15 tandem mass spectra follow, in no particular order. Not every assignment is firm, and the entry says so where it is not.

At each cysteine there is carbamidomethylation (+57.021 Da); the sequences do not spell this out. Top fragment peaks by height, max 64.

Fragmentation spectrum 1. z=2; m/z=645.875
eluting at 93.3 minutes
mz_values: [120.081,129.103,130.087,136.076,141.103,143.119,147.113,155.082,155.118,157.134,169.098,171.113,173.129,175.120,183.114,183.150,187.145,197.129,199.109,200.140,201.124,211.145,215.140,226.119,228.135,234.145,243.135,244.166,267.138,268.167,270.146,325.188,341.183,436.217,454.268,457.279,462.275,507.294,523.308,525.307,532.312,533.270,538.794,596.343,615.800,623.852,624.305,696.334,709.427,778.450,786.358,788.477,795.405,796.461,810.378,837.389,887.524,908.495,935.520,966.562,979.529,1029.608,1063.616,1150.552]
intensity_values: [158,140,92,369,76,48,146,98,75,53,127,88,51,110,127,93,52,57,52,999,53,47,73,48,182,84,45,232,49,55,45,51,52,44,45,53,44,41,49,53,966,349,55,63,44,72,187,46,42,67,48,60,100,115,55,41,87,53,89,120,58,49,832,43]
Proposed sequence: KPFERKTIDR isolated at M+1
P(correct): 0.40
Assignments: 120.08 = immonium F, 175.12 = y1, 788.48 = y6, 887.52 = b7

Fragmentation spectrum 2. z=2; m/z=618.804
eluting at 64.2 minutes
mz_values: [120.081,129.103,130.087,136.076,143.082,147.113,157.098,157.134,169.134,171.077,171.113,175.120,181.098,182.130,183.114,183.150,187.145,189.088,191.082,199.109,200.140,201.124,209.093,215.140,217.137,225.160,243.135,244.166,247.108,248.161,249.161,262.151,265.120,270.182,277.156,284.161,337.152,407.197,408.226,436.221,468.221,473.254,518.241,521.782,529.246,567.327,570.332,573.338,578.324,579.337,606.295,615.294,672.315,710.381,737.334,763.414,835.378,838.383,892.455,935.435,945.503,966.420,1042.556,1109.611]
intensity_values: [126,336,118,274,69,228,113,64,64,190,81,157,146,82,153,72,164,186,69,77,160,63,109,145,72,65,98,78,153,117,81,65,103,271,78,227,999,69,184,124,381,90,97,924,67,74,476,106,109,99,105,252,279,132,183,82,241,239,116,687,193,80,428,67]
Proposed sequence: STLPTMAQMEK
P(correct): 0.99
Molecular formula: C51H89N13O18S2; From protein: CD44 antigen (CD44, P16070); Organism: Homo sapiens
Assignments: 129.10 = y1-H2O, 130.09 = y1-NH3, 147.11 = y1, 171.08 = b2-H2O, 189.09 = b2, 284.16 = b3-H2O, 407.20 = y3, 468.22 = y8 2+, 529.25 = int(PTMAQ), 606.30 = y5, 737.33 = y6, 838.38 = y7, 935.44 = y8

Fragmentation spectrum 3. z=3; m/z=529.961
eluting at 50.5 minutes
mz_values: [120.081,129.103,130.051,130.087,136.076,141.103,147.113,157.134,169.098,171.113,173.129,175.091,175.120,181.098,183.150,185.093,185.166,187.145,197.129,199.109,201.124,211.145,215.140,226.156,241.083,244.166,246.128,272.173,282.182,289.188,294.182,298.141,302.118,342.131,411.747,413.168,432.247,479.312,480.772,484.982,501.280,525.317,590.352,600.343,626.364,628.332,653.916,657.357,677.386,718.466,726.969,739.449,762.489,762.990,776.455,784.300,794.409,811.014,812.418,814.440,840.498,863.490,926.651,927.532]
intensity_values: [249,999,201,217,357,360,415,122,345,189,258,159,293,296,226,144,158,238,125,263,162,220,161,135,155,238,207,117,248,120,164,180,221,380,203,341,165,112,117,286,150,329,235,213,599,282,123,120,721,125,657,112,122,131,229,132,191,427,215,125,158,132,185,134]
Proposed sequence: PKLDSSPSVSSTLAAK
P(correct): 0.99
Molecular formula: C68H118N18O25; From protein: Treacle protein (TCOF1, Q13428); Organism: Homo sapiens
Assignments: 129.10 = y1-H2O, 130.09 = y1-NH3, 147.11 = y1, 201.12 = y2-NH3, 226.16 = b2, 289.19 = y3, 432.25 = y9 2+, 480.77 = y10 2+, 590.35 = y6, 628.33 = b6, 677.39 = y7, 776.46 = y8, 794.41 = b8-H2O, 812.42 = b8, 863.49 = y9

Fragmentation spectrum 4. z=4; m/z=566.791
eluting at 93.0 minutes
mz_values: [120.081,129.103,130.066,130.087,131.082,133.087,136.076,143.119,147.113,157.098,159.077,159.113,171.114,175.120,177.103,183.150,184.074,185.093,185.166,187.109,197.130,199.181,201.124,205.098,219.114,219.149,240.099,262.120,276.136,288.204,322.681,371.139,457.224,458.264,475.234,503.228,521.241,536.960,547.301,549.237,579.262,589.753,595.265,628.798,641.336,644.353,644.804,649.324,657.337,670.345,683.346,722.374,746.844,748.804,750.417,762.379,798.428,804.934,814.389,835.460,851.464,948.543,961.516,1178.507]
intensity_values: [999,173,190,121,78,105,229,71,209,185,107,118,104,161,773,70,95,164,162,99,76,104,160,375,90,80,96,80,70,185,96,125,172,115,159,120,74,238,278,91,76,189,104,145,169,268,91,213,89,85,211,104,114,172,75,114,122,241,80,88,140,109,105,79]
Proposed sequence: unidentified

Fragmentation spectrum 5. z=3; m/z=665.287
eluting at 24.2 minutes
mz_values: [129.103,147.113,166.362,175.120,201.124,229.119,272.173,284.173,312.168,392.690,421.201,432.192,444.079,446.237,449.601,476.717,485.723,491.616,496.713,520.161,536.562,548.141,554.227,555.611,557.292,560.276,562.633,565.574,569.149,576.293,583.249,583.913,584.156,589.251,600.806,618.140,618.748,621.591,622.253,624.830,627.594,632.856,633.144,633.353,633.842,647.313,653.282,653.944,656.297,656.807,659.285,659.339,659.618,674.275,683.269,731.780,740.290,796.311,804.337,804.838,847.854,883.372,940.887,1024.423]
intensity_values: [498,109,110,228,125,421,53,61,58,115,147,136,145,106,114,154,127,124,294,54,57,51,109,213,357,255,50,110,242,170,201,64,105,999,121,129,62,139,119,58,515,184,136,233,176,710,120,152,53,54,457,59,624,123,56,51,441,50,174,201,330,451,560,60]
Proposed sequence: IDASKNEEDEGHSNSSPR + a sodium ion in place of a proton (+21.982 Da) (site open)
P(correct): 0.90
From protein: Heterogeneous nuclear ribonucleoprotein D0 (HNRNPD, Q14103); Organism: Homo sapiens
Assignments: 175.12 = y1, 201.12 = a2, 229.12 = b2, 272.17 = y2, 392.69 = y7 2+, 421.20 = y8 2+, 446.24 = y4, 476.72 = y9-H2O 2+, 485.72 = y9 2+, 554.23 = y10 2+, 560.28 = y5, 565.57 = y15 3+, 589.25 = y16 3+, 618.75 = y11 2+, 627.59 = y17 3+, 647.31 = y6, 659.29 = p-H2O 3+, 659.62 = p-NH3 3+, 674.28 = b12 2+, 683.27 = y12 2+, 731.78 = y13-NH3 2+, 740.29 = y13 2+, 804.34 = y14 2+, 804.84 = y14 2+ iso1, 847.85 = y15 2+, 883.37 = y16 2+, 940.89 = y17 2+, 1024.42 = b9

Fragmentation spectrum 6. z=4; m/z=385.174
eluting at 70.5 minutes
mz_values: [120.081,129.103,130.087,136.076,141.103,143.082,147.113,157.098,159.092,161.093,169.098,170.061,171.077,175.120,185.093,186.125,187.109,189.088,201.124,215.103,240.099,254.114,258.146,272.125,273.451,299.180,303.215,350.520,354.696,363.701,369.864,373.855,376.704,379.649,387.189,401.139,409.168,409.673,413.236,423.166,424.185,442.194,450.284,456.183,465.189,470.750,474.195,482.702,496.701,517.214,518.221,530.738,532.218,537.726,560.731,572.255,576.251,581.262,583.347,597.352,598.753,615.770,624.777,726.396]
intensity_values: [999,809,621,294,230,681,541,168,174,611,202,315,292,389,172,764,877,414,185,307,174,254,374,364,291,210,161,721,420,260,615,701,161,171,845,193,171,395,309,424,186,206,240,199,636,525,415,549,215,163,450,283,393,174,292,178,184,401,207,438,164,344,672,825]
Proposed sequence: STTSTIESFAAQEK with a calcium ion in place of two protons (+37.947 Da); the site is not settled
P(correct): 0.40
Assignments: 120.08 = immonium F, 129.10 = y1-H2O, 130.09 = y1-NH3, 147.11 = y1, 161.09 = a2, 171.08 = b2-H2O, 189.09 = b2, 258.15 = y2-H2O, 272.13 = b3-H2O, 387.19 = y3-NH3, 465.19 = y8-H2O 2+, 474.20 = y8 2+, 530.74 = y9 2+, 572.26 = y10-H2O 2+, 581.26 = y10 2+, 615.77 = y11-H2O 2+, 624.78 = y11 2+

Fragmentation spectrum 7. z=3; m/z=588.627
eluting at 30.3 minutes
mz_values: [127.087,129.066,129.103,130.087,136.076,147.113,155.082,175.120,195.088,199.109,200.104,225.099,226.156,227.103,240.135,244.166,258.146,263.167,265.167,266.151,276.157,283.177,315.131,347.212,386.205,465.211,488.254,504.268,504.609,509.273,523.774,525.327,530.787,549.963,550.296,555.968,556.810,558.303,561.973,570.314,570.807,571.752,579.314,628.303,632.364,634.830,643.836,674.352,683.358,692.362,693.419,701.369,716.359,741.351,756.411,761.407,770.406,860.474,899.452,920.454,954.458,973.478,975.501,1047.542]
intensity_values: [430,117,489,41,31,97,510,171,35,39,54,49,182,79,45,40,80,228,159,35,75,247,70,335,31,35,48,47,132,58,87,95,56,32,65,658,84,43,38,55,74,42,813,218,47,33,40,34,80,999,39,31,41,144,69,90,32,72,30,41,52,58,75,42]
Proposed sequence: GPKPEPPGSGS[Phospho]PAPPRR
P(correct): 0.70
Alternative assignments: GPKPEPPGS[Phospho]GSPAPPRR (0.20)
The doubt is over which residue is modified.
From protein: G patch domain-containing protein 8 (GPATCH8, Q9UKJ3); Organism: Homo sapiens
Assignments for the leading candidate: 127.09 = a2, 155.08 = b2, 175.12 = y1, 199.11 = int(PE-CO), 226.16 = int(PK), 227.10 = int(PE), 263.17 = y4 2+, 265.17 = b3-H2O, 266.15 = b3-NH3, 283.18 = b3, 347.21 = y6 2+, 509.27 = b5, 525.33 = y4, 530.79 = y11-H3PO4 2+, 555.97 = p-H3PO4 3+, 579.31 = y12-H3PO4 2+, 628.30 = y12 2+, 643.84 = y13-H3PO4 2+, 692.36 = y14-H3PO4 2+, 693.42 = y6, 741.35 = y14 2+, 756.41 = y15-H3PO4 2+, 973.48 = b11-H3PO4

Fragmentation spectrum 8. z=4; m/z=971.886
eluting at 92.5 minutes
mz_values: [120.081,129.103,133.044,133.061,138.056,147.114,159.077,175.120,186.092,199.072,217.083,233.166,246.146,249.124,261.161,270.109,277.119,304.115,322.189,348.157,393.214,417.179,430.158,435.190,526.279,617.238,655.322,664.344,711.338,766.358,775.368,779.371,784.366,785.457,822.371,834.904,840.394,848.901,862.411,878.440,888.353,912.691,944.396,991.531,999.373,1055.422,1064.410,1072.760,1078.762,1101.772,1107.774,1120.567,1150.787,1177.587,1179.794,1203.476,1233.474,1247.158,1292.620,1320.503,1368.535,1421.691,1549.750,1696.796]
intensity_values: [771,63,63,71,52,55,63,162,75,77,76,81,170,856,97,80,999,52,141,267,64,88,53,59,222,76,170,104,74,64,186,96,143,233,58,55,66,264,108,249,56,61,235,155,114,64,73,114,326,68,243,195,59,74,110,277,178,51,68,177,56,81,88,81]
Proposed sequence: FEASESPCLECPEHTLPSPEGATSCECEEGFFR, carrying a calcium ion in place of two protons (+37.947 Da) at an undetermined site
P(correct): 0.40
Assignments: 120.08 = immonium F, 133.04 = immonium C(cam), 159.08 = int(AS), 175.12 = y1, 199.07 = int(SE-H2O), 217.08 = int(SE), 249.12 = a2, 277.12 = b2, 304.12 = int(SES), 322.19 = y2, 348.16 = b3, 417.18 = b4-H2O, 435.19 = b4, 526.28 = y4, 617.24 = y9 2+, 655.32 = y5, 766.36 = y6-H2O, 784.37 = y6, 888.35 = y15 2+, 944.40 = y7, 1055.42 = b18 2+, 1078.76 = y27 3+, 1107.77 = y28 3+, 1150.79 = y29 3+, 1179.79 = y30 3+, 1203.48 = y31 3+, 1233.47 = y9, 1320.50 = y10

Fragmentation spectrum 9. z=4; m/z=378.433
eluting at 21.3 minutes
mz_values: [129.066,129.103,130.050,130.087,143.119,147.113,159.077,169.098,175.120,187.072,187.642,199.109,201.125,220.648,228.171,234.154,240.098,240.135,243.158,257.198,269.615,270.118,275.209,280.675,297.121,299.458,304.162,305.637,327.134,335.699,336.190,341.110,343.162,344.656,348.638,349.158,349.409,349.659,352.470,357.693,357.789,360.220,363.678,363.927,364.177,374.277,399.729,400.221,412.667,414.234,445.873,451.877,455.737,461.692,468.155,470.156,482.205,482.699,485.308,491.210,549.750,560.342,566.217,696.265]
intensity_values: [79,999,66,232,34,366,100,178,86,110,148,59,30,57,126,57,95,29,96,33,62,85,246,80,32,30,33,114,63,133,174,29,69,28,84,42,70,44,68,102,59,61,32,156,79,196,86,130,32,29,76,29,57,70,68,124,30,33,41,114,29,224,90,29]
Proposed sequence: VKDAVEQQGEVKK plus an iron(III) ion in place of three protons (+52.911 Da), site not determined
P(correct): 0.90
From protein: Cell growth-regulating nucleolar protein (LYAR, Q9NX58); Organism: Homo sapiens
Assignments: 129.10 = y1-H2O, 130.09 = y1-NH3, 147.11 = y1, 187.64 = y3 2+, 228.17 = b2, 243.16 = y4-H2O 2+, 257.20 = y2-H2O, 275.21 = y2, 280.68 = y5 2+, 335.70 = y6-H2O 2+, 336.19 = y6-NH3 2+, 374.28 = y3, 399.73 = y7-H2O 2+, 400.22 = y7-NH3 2+, 414.23 = int(GEVK), 485.31 = y4-H2O, 560.34 = y5, 566.22 = b5

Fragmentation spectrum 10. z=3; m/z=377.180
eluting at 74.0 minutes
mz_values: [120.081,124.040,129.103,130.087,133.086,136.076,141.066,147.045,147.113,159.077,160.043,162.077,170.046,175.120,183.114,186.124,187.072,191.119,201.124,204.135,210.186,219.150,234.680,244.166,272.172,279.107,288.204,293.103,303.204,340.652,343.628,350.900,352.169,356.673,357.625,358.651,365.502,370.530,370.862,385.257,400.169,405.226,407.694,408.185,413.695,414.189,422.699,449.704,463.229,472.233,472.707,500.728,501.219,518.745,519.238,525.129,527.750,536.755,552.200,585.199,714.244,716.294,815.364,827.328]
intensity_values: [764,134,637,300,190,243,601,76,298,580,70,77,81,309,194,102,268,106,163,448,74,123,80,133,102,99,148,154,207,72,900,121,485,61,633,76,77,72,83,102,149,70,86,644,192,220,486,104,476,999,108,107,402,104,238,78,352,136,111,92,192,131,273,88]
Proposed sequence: GEVFNELVGK with a calcium ion in place of two protons (+37.947 Da); the site is not settled
P(correct): 0.90
From protein: Integrin beta-1 (ITGB1, P05556); Organism: Homo sapiens
Assignments: 120.08 = immonium F, 129.10 = y1-H2O, 130.09 = y1-NH3, 147.11 = y1, 159.08 = a2, 186.12 = y2-H2O, 187.07 = b2, 204.14 = y2, 303.20 = y3, 340.65 = y6-NH3 2+, 413.70 = y7-H2O 2+, 414.19 = y7-NH3 2+, 422.70 = y7 2+, 463.23 = y8-H2O 2+, 472.23 = y8 2+, 527.75 = y9-H2O 2+, 536.76 = y9 2+, 714.24 = b6, 827.33 = b7

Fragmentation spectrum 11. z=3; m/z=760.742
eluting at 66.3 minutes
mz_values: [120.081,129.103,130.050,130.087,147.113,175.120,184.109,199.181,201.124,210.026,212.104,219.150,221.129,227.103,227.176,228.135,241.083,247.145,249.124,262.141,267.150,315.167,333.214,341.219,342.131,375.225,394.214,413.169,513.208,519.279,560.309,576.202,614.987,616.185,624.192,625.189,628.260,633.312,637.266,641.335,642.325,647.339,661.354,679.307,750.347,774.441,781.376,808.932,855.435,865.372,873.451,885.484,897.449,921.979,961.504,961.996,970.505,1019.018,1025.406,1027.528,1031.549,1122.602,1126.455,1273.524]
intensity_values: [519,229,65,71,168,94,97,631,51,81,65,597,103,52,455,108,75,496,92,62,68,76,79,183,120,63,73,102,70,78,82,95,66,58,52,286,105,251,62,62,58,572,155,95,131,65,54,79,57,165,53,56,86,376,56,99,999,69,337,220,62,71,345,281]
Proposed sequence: ILNPPETQVEKEQITGQIDK
P(correct): 0.99
Molecular formula: C99H166N26O35; From protein: E3 ubiquitin-protein ligase RBBP6 (RBBP6, Q7Z6E9); Organism: Homo sapiens
Assignments: 129.10 = y1-H2O, 130.09 = y1-NH3, 147.11 = y1, 184.11 = int(NP-CO), 199.18 = a2, 212.10 = int(NP), 227.10 = int(PE), 227.18 = b2, 228.14 = int(LN), 262.14 = y2, 341.22 = b3, 375.23 = y3, 560.31 = y5, 647.34 = b6-NH3, 661.35 = y6, 774.44 = y7, 808.93 = y14 2+, 873.45 = y15 2+, 921.98 = y16 2+, 961.50 = y17-H2O 2+, 962.00 = y17-NH3 2+, 970.51 = y17 2+, 1019.02 = y18-NH3 2+, 1027.53 = y18 2+, 1031.55 = y9

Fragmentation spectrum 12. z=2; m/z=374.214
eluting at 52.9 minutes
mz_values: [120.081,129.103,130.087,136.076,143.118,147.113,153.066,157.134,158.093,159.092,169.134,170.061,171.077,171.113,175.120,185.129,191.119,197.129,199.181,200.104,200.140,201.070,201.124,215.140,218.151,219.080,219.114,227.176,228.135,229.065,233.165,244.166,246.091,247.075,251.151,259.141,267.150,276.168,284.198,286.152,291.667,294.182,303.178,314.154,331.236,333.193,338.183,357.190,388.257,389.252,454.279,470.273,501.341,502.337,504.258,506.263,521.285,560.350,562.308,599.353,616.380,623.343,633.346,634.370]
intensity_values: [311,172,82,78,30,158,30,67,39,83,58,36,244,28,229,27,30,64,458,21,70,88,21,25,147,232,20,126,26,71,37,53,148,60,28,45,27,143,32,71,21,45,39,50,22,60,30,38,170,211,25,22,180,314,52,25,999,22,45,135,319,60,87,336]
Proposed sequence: LNMAIGK isolated at M+1
P(correct): 0.40
Assignments: 129.10 = y1-H2O, 130.09 = y1-NH3, 147.11 = y1, 200.14 = a2, 228.14 = b2, 388.26 = y4, 633.35 = y6

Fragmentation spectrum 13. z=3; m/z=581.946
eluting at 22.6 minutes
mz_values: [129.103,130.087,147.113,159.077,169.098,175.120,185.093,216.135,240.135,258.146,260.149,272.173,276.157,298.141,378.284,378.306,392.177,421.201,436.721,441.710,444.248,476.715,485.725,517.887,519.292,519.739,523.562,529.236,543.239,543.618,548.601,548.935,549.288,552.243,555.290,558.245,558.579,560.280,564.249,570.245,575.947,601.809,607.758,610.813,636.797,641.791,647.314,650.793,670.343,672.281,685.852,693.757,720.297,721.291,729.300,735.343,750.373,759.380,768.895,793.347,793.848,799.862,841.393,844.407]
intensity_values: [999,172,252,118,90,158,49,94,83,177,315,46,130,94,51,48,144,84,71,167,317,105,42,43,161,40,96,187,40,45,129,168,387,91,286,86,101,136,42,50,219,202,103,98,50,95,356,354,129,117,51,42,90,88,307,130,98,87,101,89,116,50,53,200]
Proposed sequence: HRRS[Phospho]PSVSSPEPAEK
P(correct): 0.85
Molecular formula: C69H115N24O27P; From protein: Serine/arginine repetitive matrix protein 2 (SRRM2, Q9UQ35); Organism: Homo sapiens
Assignments: 129.10 = y1-H2O, 130.09 = y1-NH3, 147.11 = y1, 169.10 = int(PA), 185.09 = int(PS), 258.15 = y2-H2O, 260.15 = b4-H3PO4 2+, 276.16 = y2, 298.14 = int(EPA), 392.18 = b6-H2O 2+, 441.71 = b7-H2O 2+, 444.25 = y4, 519.29 = b4-H3PO4, 529.24 = b9-NH3 2+, 549.29 = p-H3PO4 3+, 575.95 = p-H2O 3+, 601.81 = b11-H3PO4 2+, 641.79 = b11-H2O 2+, 650.79 = b11 2+, 670.34 = y6, 685.85 = b13-H3PO4 2+, 750.37 = b14-H3PO4 2+, 844.41 = y8

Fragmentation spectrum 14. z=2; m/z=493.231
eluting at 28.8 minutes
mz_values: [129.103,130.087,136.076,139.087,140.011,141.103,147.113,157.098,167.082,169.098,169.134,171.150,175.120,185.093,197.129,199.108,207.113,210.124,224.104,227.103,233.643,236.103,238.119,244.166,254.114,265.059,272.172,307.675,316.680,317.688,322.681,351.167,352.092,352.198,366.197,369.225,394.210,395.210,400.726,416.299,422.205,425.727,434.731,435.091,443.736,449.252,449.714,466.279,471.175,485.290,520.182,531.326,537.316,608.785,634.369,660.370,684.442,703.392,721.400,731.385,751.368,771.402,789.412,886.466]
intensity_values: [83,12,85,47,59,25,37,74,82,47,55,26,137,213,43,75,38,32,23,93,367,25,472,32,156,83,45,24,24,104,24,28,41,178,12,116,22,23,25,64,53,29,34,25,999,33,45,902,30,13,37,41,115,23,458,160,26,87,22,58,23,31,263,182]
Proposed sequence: SPS[Phospho]PAPPPR
P(correct): 0.95
Molecular formula: C40H65N12O15P; From protein: Serine/arginine repetitive matrix protein 1 (SRRM1, Q8IYB3); Organism: Homo sapiens
Assignments: 141.10 = int(PA-CO), 157.10 = a2, 167.08 = b2-H2O, 169.10 = int(PA), 175.12 = y1, 185.09 = b2, 233.64 = y4 2+, 254.11 = b3-H3PO4, 265.06 = int(PS[Phospho]), 272.17 = y2, 317.69 = y6 2+, 351.17 = b4-H3PO4, 352.09 = b3, 352.20 = y3-NH3, 369.23 = y3, 400.73 = y8-H3PO4 2+, 422.21 = b5-H3PO4, 449.25 = y4-NH3, 449.71 = y8 2+, 466.28 = y4, 520.18 = b5, 537.32 = y5, 634.37 = y6, 703.39 = y7-H3PO4

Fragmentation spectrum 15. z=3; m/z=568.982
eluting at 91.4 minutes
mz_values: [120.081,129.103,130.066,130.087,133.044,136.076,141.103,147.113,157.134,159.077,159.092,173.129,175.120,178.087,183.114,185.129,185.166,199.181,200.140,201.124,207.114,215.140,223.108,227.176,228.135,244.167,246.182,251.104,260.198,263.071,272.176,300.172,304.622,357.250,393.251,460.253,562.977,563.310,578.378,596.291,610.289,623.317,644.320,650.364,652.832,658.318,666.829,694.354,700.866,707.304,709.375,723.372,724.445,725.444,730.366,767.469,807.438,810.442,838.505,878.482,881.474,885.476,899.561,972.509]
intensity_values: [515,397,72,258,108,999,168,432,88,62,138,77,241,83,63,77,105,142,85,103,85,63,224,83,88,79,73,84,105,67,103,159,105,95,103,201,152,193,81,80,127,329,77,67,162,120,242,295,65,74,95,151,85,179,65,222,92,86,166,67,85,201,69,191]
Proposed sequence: QAQIEVVPSASALIIK, carrying a potassium ion in place of a proton (+37.956 Da) at an undetermined site
P(correct): 0.35
Alternative assignments: LLEACIFKNNELLK (0.05)
The evidence is split between these peptides.
Assignments for the leading candidate: 129.10 = y1-H2O, 130.09 = y1-NH3, 147.11 = y1, 260.20 = y2, 300.17 = a3, 562.98 = p-H2O 3+, 563.31 = p-NH3 3+, 707.30 = b6, 899.56 = y9

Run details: Derived from Homo sapiens. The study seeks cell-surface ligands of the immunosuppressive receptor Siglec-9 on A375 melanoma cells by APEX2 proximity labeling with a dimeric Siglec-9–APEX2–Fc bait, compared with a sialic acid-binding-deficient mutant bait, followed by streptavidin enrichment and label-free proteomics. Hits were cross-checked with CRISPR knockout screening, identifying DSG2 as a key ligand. Sample conditions: strain: A375 melanoma cell line; material: cells; extract: streptavidin enrichment of biotinylated proteins. The sample was digested using trypsin. Data were collected with HCD fragmentation on Q Exactive.